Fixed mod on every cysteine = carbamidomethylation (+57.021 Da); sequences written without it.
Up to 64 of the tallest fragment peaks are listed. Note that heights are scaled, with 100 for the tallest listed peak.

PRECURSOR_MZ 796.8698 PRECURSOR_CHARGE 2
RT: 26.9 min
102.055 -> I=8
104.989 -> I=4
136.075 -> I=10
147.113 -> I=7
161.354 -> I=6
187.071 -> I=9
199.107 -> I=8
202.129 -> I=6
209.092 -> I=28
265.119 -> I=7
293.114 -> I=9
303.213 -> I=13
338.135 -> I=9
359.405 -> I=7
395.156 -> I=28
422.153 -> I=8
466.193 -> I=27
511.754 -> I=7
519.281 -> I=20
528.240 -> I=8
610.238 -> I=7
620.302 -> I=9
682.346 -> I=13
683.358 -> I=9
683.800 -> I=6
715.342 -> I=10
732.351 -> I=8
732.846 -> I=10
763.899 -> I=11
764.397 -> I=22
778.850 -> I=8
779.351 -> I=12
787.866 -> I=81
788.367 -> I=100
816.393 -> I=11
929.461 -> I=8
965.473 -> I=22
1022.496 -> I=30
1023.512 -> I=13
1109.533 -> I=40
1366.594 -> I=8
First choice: EPEGASGPWYTDRK [almost certain]
Modified residues: none; Formula: C70H101N19O24; Mass error: -1.0 ppm; Intensity explained: 74%; Taxon: Homo sapiens; Measured neutral mass: 1591.725 Da
Peaks accounted for:
y1 147.113
y2 303.213
y4 519.281
y5 682.346
y7 965.473
y8 1022.496
y8²⁺ 511.754
y9 1109.533
y13²⁺ 732.351
b2-H2O 209.092
b3-H2O 338.135
b4-H2O 395.156
b5-H2O 466.193
b7-H2O 610.238
a1 102.055
a2 199.107
precursor-H2O²⁺ 787.866
precursor-NH3²⁺ 788.367
int EG 187.071
int YT 265.119
imm. Y 136.075
y13²⁺ 13C 732.846

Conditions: The sample derives from Homo sapiens. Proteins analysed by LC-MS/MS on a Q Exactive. Protein digestion was performed with trypsin. Fragmented using HCD.